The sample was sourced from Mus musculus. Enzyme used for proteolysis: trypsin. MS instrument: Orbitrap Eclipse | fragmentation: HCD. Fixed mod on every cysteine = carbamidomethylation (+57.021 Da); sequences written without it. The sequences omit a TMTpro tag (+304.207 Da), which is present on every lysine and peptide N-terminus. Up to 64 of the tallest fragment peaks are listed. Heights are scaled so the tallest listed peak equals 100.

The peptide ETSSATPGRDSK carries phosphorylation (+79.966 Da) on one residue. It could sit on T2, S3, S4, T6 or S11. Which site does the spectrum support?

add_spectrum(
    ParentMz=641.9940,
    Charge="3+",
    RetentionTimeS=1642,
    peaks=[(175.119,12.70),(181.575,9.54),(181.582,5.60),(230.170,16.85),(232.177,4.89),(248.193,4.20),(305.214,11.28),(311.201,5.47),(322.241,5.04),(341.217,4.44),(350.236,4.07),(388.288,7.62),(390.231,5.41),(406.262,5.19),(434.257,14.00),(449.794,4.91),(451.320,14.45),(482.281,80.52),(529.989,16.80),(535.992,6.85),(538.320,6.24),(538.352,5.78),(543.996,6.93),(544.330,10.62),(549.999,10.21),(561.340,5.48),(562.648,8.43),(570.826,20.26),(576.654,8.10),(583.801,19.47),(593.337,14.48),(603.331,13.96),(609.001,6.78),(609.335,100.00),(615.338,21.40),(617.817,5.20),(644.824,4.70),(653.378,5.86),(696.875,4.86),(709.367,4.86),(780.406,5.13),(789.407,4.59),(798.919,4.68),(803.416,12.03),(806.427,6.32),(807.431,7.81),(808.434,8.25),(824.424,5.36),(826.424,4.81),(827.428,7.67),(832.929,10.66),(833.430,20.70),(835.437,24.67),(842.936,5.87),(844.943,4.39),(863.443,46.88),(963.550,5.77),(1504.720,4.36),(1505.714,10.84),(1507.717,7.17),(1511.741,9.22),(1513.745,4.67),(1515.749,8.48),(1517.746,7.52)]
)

The modification is on T6: ETSSAT(ph)PGRDSK. The ion evidence from b(4) at 709.367 and b(5) at 780.406 matches a modified T6 and not a modification on S4. The modification must be on T6, not on S3, to fit b(4) at 709.367 and b(5) at 780.406. On the basis of b(4) at 709.367 and b(5) at 780.406, the site that fits is T6, not T2.

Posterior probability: 0.98
Peak identities: 305.214 -> cleaved tag, 406.262 -> a(1), 434.257 -> b(1), 451.320 -> y(1), 482.281 -> y(6)(2+), 538.352 -> y(2), 609.335 -> parent-H3PO4(3+), 644.824 -> b(10)-H3PO4(2+), 653.378 -> y(3), 696.875 -> y(11)-H3PO4(2+), 709.367 -> b(4), 780.406 -> b(5), 863.443 -> b(6)-H3PO4, 963.550 -> y(6)